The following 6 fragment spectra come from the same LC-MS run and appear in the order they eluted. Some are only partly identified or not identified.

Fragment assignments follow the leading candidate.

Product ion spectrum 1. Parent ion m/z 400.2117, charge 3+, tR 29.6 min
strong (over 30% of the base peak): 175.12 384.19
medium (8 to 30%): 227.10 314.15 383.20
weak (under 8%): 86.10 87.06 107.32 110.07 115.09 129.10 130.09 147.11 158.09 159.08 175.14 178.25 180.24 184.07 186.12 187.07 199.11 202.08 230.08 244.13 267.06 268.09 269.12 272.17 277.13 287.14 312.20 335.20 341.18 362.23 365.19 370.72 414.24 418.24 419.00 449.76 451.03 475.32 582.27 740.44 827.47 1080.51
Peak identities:
ion	m/z
imm(L/I)	86.10
a1	87.06
imm(H)	110.07
y1-H2O	129.10
y1-NH3	130.09
y1	147.11
a2	202.08
b2	230.08
y6²⁺	335.20
y3	362.23
y7²⁺	370.72
y8²⁺	414.24
y9²⁺	449.76
y4	475.32
y7	740.44
y8	827.47
Proposed sequence: NDAASAGHISKK
Assignment confidence: 90%
Explained intensity: 17%
Bonds covered: 8 of 11
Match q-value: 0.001

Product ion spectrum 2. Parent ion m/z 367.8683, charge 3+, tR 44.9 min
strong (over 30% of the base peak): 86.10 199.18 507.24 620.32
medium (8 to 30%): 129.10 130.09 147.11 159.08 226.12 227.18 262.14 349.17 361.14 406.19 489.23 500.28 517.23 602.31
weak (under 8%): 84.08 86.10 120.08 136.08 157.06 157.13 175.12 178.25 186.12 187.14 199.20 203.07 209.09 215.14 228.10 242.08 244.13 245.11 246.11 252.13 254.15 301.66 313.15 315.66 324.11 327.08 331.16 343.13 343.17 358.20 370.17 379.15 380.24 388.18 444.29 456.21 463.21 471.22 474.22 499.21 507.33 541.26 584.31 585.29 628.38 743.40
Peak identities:
ion	m/z
imm(K-NH3)	84.08
imm(L/I)	86.10
y1-H2O	129.10
y1-NH3	130.09
y1	147.11
b3²⁺	186.12
y2-H2O	244.13
y2-NH3	245.11
y2	262.14
y5²⁺	301.66
y4-H2O	456.21
y4	474.22
b4	500.28
y5-H2O	584.31
y5-NH3	585.29
y5	602.31
b5	628.38
Proposed sequence: RLTEKPDDK
Assignment confidence: 99%
Explained intensity: 35%
Bonds covered: 5 of 8
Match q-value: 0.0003

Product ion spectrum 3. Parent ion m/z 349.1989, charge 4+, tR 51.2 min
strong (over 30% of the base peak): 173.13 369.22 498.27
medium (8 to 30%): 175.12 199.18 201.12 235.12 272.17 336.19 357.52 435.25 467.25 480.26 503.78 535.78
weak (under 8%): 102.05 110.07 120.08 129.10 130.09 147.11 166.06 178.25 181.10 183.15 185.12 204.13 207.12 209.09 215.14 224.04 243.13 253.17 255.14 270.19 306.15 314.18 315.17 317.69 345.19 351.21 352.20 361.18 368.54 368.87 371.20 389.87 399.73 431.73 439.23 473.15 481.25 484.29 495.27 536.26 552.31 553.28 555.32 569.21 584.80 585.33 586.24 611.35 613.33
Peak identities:
ion	m/z
imm(H)	110.07
y1	175.12
a2	199.18
y3-CH4SO	345.19
y9³⁺	357.52
y10³⁺	389.87
y7-CH4SO²⁺	399.73
y7²⁺	431.73
y8-CH4SO²⁺	435.25
y8²⁺	467.25
y9-CH4SO²⁺	503.78
y9²⁺	535.78
y5-CH4SO	555.32
Proposed sequence: LLPHASRPIM[+15.9949]SR
Assignment confidence: 90%
Explained intensity: 22%
Bonds covered: 5 of 11
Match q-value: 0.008

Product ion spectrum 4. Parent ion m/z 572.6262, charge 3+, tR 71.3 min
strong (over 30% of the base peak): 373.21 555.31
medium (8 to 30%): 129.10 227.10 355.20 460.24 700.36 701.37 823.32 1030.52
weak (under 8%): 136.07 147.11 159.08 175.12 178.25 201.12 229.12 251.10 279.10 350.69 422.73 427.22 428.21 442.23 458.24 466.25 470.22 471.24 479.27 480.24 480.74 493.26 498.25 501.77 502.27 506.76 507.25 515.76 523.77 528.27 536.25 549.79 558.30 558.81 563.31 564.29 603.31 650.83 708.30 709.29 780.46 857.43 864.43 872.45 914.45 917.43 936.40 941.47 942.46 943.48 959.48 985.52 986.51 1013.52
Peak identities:
ion	m/z
y1-H2O	129.10
y1	147.11
y4-H2O	442.23
y4	460.24
y9²⁺	480.74
b5	528.27
y13²⁺	701.37
y9-H2O	942.46
Proposed sequence: NSLNVDIGVNVMPSEK
Assignment confidence: 60%
Competing matches: NSLNVDIGVNVMSPEK 5%
The peaks leave doubt about the order of one residue pair.

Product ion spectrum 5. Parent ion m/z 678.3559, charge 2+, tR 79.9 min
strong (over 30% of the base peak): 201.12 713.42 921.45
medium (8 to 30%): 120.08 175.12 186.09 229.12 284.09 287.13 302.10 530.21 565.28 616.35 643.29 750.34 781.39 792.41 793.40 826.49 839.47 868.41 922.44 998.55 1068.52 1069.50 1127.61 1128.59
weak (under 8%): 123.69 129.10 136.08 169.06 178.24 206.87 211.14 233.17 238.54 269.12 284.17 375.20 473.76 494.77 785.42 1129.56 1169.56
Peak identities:
ion	m/z
y1-H2O	129.10
a2	201.12
internal-LP	211.14
b2	229.12
internal-EGD-H2O	284.09
internal-EGD	302.10
b5	530.21
b6	643.29
y7	713.42
y10	998.55
Proposed sequence: DIEGDLPPTALSK
Assignment confidence: 90%
Explained intensity: 42%
Bonds covered: 4 of 12
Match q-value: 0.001

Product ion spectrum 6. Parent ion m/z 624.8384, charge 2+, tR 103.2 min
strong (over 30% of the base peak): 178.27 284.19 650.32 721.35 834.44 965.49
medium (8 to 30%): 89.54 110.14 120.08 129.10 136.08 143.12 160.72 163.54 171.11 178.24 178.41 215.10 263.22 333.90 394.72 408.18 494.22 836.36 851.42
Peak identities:
ion	m/z
y1-H2O	129.10
a2	143.12
b2	171.11
b3	284.19
y3	408.18
y5	650.32
y6	721.35
y7	834.44
y8	965.49
Proposed sequence: GLLMLAELSC[+71.0371]K
Assignment confidence: 90%

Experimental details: Conditions of this sample: organism: Saccharomyces cerevisiae. The digestion used trypsin. For these spectra the fragmentation method was HCD.